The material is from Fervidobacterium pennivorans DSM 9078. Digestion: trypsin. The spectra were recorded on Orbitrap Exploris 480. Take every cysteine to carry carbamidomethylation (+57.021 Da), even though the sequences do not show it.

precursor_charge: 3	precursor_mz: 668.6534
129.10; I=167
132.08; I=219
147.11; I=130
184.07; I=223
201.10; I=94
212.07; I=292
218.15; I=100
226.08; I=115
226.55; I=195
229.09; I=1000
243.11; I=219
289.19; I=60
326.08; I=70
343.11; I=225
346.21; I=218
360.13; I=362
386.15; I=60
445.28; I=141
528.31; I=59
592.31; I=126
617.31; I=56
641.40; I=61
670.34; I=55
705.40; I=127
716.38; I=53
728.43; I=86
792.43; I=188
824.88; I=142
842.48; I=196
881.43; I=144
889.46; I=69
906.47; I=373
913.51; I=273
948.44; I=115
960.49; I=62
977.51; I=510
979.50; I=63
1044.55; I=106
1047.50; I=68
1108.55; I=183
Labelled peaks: y1-H2O at 129.10; y1 at 147.11; b2-NH3 at 226.08; b2 at 243.11; y5 at 670.34; y13++ at 824.88; y14++ at 881.43; y7 at 948.44; y8 at 1047.50
Proposed sequence: NQLTEFSHVYDEHKEK - 0.90
Modifications: none
Chemical formula: C88H130N24O30
Calculated mass: 2002.9385 Da
Error: -0.0 ppm
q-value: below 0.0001
Protein's organism: Fervidobacterium pennivorans
Neutral mass: 2002.938 Da
Likely interfering peptide: NNMANSLM[Oxidation]VGAAK (2+, m/z 668.82): y2 at 218.15; b2 at 229.09; y3 at 289.19; y4 at 346.21; b3 at 360.13; y5 at 445.28; y6 at 592.31; y7 at 705.40; y8 at 792.43; y9 at 906.47; y10 at 977.51; y11 at 1108.55